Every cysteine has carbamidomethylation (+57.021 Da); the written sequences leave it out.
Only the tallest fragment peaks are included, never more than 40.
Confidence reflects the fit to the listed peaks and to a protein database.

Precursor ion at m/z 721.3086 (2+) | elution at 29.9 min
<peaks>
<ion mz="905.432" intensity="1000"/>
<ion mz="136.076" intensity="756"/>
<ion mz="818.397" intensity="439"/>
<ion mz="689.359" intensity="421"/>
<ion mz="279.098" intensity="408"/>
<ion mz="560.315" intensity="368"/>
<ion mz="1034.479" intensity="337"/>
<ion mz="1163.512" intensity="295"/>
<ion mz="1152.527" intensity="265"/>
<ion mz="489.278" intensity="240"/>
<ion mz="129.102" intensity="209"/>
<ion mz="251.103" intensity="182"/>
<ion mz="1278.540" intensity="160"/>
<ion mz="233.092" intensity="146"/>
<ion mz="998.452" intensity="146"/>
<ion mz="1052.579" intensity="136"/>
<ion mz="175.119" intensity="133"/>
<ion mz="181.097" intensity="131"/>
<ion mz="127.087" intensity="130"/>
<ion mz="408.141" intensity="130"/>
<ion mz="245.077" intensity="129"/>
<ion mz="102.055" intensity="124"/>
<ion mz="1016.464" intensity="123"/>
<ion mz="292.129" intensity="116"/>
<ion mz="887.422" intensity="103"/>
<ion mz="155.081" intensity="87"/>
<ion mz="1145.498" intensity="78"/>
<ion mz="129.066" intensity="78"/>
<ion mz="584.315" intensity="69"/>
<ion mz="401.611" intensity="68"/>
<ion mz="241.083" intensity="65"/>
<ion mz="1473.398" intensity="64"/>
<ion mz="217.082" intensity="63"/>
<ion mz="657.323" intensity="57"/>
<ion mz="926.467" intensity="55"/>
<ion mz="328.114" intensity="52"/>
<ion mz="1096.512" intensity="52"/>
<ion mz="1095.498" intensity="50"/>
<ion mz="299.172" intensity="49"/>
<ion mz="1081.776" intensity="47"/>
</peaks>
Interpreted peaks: 102.055 (immonium E) | 136.076 (immonium Y) | 175.119 (y(1)) | 217.082 (int ES) | 245.077 (int DE) | 251.103 (a(2)) | 279.098 (b(2)) | 408.141 (b(3)) | 489.278 (y(4)) | 560.315 (y(5)) | 689.359 (y(6)) | 818.397 (y(7)) | 887.422 (y(8)-H2O) | 905.432 (y(8)) | 1016.464 (y(9)-H2O) | 1034.479 (y(9)) | 1145.498 (y(10)-H2O) | 1163.512 (y(10)) | 1278.540 (y(11))
Candidate peptides:
  YDEESEEASNLR: 99%
Error: +1.5 ppm
Matched intensity: 73%
Cleavages seen: 9 of 11
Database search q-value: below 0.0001
Measured neutral mass: 1440.603 Da

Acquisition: Organism of origin: Schistosoma mansoni. Protein digestion was performed with trypsin.